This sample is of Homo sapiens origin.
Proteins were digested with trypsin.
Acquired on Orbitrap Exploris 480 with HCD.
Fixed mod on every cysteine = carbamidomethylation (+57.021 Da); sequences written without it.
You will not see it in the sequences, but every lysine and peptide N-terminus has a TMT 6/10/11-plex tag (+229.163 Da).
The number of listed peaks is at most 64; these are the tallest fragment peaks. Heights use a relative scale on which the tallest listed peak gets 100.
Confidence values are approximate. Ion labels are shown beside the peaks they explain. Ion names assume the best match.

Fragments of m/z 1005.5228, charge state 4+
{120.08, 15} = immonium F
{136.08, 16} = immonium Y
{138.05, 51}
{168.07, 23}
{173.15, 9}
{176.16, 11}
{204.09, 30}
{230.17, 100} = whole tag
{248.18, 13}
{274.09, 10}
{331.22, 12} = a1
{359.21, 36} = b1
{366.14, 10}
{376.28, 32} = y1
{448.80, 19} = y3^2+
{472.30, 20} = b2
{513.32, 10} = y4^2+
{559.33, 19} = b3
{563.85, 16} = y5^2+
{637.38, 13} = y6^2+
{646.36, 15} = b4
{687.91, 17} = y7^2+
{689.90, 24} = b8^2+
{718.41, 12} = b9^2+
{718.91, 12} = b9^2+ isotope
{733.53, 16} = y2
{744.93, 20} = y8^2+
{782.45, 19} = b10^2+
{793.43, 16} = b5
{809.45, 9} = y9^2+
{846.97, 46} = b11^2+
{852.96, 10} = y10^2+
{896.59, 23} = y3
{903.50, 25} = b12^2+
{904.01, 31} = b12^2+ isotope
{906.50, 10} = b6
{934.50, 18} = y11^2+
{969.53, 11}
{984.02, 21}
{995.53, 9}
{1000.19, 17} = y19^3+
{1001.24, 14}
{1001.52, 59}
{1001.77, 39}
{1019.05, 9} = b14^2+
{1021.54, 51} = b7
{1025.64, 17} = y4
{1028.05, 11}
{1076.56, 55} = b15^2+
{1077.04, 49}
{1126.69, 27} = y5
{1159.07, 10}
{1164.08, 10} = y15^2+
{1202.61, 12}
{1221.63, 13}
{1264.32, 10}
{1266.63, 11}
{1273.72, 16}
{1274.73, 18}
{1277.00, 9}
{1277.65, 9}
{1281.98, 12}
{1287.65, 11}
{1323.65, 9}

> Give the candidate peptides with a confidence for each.
ELSSFIDKGQELCADYSENTFTEYKK
Estimated confidence: 99%
Other candidates: n/a

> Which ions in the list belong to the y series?
y1, y2, y3, y4, y5, y6, y7, y8, y9, y10, y11, y15 and y19.

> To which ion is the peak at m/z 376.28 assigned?
m/z 376.28 = y1; the last residue (K), charge 1+.

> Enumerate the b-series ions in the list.
b1, b2, b3, b4, b5, b6, b7, b8, b9, b10, b11, b12, b14 and b15.

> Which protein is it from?
Vitamin D-binding protein (GC, P02774), residues 395 to 420.